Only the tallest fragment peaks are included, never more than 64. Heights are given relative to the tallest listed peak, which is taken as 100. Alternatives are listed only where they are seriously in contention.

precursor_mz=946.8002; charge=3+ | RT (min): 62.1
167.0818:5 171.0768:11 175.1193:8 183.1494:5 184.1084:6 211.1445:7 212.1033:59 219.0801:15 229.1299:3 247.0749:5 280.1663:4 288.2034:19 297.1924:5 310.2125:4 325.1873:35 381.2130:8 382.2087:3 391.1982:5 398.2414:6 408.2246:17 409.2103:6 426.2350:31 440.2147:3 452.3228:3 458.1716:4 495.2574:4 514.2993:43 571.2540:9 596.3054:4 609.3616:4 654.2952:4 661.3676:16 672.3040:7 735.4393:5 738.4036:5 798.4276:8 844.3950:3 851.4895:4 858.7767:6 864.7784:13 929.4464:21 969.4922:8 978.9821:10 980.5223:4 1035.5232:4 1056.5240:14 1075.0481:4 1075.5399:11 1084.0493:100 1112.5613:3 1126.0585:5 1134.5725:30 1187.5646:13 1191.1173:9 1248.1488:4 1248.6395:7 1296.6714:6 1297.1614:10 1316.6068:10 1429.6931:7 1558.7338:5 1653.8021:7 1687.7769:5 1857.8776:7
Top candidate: DMPNLTPLVGLEELEMSGNHFPEIR - firm
Intensity explained: 80%
Protein match: Leucine-rich repeat-containing protein 4 (LRRC4, Q9HBW1)
Residues: 210-234
Species: Homo sapiens
Observed mass: 2837.379 Da
Residues the ladder does not order: D1-M2, P3-N4, G10-L11, G18-N19, P22-E23
Labelled peaks:
167.0818 5 none
171.0768 11 none
175.1193 8 y1
183.1494 5 internal PL-CO
184.1084 6 internal PN-CO
211.1445 7 internal PL
212.1033 59 internal PN
219.0801 15 a2
229.1299 3 none
247.0749 5 b2
280.1663 4 none
288.2034 19 y2
297.1924 5 none
310.2125 4 internal PLV
325.1873 35 internal PNL
381.2130 8 none
382.2087 3 none
391.1982 5 none
398.2414 6 none
408.2246 17 none
409.2103 6 none
426.2350 31 internal PNLT
440.2147 3 none
452.3228 3 none
458.1716 4 b4
495.2574 4 none
514.2993 43 y4
571.2540 9 b5
596.3054 4 none
609.3616 4 internal PLVGLE
654.2952 4 b6-H2O
661.3676 16 y5
672.3040 7 b6
735.4393 5 none
738.4036 5 none
798.4276 8 y6
844.3950 3 y14++
851.4895 4 none
858.7767 6 none
864.7784 13 y23+++
929.4464 21 y16++
969.4922 8 y8
978.9821 10 y17++
980.5223 4 none
1035.5232 4 y18++
1056.5240 14 y9
1075.0481 4 y19-H2O++
1075.5399 11 y19-NH3++
1084.0493 100 y19++
1112.5613 3 none
1126.0585 5 y20-NH3++
1134.5725 30 y20++
1187.5646 13 y10
1191.1173 9 y21++
1248.1488 4 none
1248.6395 7 none
1296.6714 6 y23++
1297.1614 10 none
1316.6068 10 y11
1429.6931 7 y12
1558.7338 5 y13
1653.8021 7 none
1687.7769 5 y14
1857.8776 7 y16

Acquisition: Sample source (organism): Homo sapiens. The enzyme used for digestion was trypsin. Precursor fragmentation: HCD.